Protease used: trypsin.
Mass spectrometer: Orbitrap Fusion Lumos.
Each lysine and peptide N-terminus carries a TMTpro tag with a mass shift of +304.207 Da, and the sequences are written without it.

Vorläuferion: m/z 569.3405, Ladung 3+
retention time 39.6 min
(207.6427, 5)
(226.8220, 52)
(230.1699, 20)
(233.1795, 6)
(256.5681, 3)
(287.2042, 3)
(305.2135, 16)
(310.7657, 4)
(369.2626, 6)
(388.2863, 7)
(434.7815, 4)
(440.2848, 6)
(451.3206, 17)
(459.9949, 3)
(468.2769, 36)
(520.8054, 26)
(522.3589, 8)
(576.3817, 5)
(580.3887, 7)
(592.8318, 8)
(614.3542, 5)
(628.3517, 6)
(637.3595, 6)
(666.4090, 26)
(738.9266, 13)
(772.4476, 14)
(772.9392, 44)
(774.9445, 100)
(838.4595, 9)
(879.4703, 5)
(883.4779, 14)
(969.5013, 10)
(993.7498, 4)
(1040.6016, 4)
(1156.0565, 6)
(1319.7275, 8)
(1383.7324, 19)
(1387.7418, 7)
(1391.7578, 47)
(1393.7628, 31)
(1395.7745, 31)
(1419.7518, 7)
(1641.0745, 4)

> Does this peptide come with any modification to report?
Reportable modification: yes; deamidation on N4.

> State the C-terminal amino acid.
Residue: lysine (K).

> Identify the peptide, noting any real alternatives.
1) KMGN[Deamidated]GSAK [secure]

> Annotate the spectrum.
- b4++, 520.8054
- y4, 666.4090
- y1, 451.3206
- cleaved tag, 305.2135
- y7, 969.5013
- y6, 838.4595
- b6++, 592.8318
- y2, 522.3589
- b1++, 369.2626
- b7++, 628.3517
- b4, 1040.6016
- b2++, 434.7815

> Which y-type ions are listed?
y1, y2, y4, y6 and y7.